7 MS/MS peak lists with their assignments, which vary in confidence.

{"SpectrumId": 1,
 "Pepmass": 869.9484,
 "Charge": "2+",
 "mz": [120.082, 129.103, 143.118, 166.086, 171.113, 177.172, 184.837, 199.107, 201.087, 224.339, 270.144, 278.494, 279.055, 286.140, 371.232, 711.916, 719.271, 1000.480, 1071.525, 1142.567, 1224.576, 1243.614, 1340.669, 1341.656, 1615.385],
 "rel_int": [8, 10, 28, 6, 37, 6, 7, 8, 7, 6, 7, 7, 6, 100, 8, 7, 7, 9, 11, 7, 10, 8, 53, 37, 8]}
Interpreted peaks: y8 (1000.480) | y9 (1071.525) | y10 (1142.567) | y11 (1243.614) | y12 (1340.669) | b2 (171.113) | b3 (286.140) | y1-H2O (129.103) | a2 (143.118) | internal PT (199.107) | internal AE (201.087) | internal PTA (270.144)
Match: AVDLPTAAAELDYVYK
Assignment confidence: fairly confident, 90%
Modifications: none | Molecular formula: C80H123N17O26 | Precursor error: -0.2 ppm | Peptide ends: one end was not made by the enzyme | Stretches of unproven order: A1-V2, A9-K16

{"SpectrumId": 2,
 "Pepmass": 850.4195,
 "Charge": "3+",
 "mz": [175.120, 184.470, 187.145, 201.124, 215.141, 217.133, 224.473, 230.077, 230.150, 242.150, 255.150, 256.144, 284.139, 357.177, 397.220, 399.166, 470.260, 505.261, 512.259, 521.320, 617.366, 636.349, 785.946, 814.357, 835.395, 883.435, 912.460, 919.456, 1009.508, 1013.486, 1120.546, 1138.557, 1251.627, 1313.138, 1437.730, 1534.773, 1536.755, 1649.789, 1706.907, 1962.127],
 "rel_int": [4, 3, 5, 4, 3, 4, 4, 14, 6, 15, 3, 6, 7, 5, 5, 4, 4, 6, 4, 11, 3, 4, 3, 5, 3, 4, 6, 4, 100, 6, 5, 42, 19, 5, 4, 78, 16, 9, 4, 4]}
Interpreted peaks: y1 (175.120) | y4 (521.320) | y5 (636.349) | y7 (912.460) | y8 (1009.508) | y8++ (505.261) | y9 (1138.557) | y10 (1251.627) | y11 (1437.730) | y12 (1534.773) | y13 (1649.789) | b2 (230.077) | b10 (1013.486) | y3-NH3++ (217.133) | y9-H2O (1120.546) | internal IQ (242.150) | internal PW-CO (256.144) | internal PW (284.139) | internal QLD (357.177) | internal DPW (399.166) | internal IQLD (470.260)
Match: NDGTGVIQLDPWLEPFEDAFKR isolated at M+2
Assignment confidence: fairly confident, 90%
Competing matches: NDGTGVIQ(deam)LDPWLEPFEDAFKR isolated at M+1 - doubtful, 5%
Modifications: none | Molecular formula: C116H171N29O36 | Stretches of unproven order: N1-D2, G3-L9, F16-E17, A19-K21

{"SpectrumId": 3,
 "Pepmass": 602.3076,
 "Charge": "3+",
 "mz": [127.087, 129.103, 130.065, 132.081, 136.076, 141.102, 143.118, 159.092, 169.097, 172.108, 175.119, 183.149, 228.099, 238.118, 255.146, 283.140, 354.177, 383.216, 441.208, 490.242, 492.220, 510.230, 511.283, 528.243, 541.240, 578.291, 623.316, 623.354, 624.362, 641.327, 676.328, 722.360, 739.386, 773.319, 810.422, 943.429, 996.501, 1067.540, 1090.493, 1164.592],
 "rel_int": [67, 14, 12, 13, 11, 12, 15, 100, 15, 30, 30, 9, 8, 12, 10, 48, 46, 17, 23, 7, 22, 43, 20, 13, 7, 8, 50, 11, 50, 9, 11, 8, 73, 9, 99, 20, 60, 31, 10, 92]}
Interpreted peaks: y1 (175.119) | y3 (383.216) | y5 (624.362) | y6 (739.386) | y7 (810.422) | y8 (996.501) | y9 (1067.540) | y10 (1164.592) | b2 (283.140) | b3 (354.177) | b4 (441.208) | b5 (528.243) | b6 (641.327) | y6-NH3 (722.360) | y8-NH3++ (490.242) | b5-H2O (510.230) | b6-H2O (623.316) | a1 (127.087) | a2 (255.146) | internal PA-CO (141.102) | internal PA (169.097) | internal PAWAD (541.240) | immonium W (159.092)
Match: (cam)-PQASSLPAWADLQAHR
Assignment confidence: leaning, 75%

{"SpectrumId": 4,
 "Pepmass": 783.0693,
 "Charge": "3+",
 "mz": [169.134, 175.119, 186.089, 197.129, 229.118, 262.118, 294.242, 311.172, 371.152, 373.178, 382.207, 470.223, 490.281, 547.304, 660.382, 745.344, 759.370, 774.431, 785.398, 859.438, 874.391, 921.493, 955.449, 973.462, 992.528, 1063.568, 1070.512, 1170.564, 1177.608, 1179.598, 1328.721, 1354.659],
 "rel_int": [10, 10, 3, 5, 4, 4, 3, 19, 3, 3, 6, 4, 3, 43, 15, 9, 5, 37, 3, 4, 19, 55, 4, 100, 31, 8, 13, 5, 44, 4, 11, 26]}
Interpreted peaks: y1 (175.119) | y4 (490.281) | y5 (547.304) | y6 (660.382) | y7 (774.431) | y8 (921.493) | y9 (992.528) | y10 (1063.568) | y11 (1177.608) | b2 (197.129) | b5 (470.223) | b7 (745.344) | b9 (973.462) | b10 (1070.512) | b13 (1354.659) | b9-H2O (955.449) | a2 (169.134) | internal NA (186.089) | internal LD (229.118) | internal FN (262.118) | internal PVN (311.172) | internal PGTD (371.152) | internal PVNA (382.207)
Match: VPGTDFQLDPVNAAFNIGAMIR isolated at M+1
Assignment confidence: confident, 99%
Modifications: none | Molecular formula: C105H164N28O31S | Stretches of unproven order: V1-P2, G3-D5, F6-Q7, L8-D9, A19-I21

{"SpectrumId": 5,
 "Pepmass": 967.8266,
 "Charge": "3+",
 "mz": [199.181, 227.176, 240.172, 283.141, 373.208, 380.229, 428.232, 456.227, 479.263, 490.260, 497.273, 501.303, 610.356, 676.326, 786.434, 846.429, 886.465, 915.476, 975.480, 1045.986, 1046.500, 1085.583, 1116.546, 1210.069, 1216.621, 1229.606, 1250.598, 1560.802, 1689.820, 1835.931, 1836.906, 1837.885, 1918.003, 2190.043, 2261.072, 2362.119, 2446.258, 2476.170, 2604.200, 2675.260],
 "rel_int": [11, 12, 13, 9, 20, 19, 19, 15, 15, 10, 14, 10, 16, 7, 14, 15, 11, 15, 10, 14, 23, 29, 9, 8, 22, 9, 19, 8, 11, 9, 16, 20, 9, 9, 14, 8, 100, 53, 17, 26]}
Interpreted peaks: y3 (373.208) | y4 (501.303) | y7 (786.434) | y8 (915.476) | y10 (1085.583) | y11 (1216.621) | b5 (456.227) | a5 (428.232)
Match: GMGPIPGGATLIFETELMGIEGVEKPEK isolated at M+1
Assignment confidence: fairly confident, 90%
Modifications: none | Molecular formula: C129H210N30O41S2 | Stretches of unproven order: G1-I5, P6-L17, G19-I20, G22-E24, P26-K28

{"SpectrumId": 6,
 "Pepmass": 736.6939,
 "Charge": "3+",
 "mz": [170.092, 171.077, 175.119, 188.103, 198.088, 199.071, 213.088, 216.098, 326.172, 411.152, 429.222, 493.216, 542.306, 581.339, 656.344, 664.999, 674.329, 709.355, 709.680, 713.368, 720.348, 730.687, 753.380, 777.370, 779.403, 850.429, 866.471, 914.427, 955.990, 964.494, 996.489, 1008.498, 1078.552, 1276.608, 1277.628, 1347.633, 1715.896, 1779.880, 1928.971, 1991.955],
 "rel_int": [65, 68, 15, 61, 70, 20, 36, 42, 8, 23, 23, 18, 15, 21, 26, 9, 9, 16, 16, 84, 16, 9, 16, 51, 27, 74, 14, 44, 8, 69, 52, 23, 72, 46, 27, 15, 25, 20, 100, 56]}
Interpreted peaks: y1 (175.119) | y4 (493.216) | y6 (720.348) | y7 (777.370) | y8 (914.427) | y16 (1779.880) | y18 (1991.955) | y18++ (996.489) | b2 (216.098) | y4-CH4SO (429.222) | y5-CH4SO (542.306) | y6-CH4SO (656.344) | y7-CH4SO (713.368) | y8-CH4SO (850.429) | y13-CH4SO (1347.633) | y16-CH4SO (1715.896) | y18-CH4SO++ (964.494) | b2-H2O (198.088) | b2-NH3 (199.071) | b4-NH3 (411.152) | b7-NH3 (779.403) | b12-NH3 (1276.608) | a2 (188.103) | prec-NH3+++ (730.687) | internal PD (213.088) | internal PDL (326.172) | internal PDLVR (581.339)
Match: QSPDLVRPPSTDHGNLGNM(ox)R isolated at M+1
Assignment confidence: fairly confident, 90%
Modifications: oxidation on M19 | Molecular formula: C90H147N31O32S | Stretches of unproven order: Q1-S2, P3-D4, L5-D12, N15-L16, G17-M19

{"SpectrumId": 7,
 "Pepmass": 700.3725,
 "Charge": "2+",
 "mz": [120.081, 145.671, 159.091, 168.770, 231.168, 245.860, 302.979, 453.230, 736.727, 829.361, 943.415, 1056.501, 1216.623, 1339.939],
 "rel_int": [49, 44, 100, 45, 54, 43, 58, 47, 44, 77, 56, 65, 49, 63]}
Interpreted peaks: y2 (231.168) | b9 (829.361) | b10 (943.415) | b11 (1056.501)
Match: DGSNAEAIANLLVL
Assignment confidence: leaning, 80%

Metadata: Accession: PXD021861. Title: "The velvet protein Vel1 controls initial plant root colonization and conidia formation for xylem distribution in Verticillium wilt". In terms of species, the sample is from Verticillium dahliae JR2. Mycelium grown 72 h in potato dextrose medium; lysate GFP-Trap pull-down, glycine elution, chloroform-methanol precipitation, RapiGest, trypsin digestion, StageTip cleanup; nanoLC on PepMap C18 50 cm column, Q Exactive HF, HCD, label-free quantification. Protein cleavage by trypsin. Acquisition instrument: Q Exactive HF. Note that fragments of known charge are reported as if singly charged.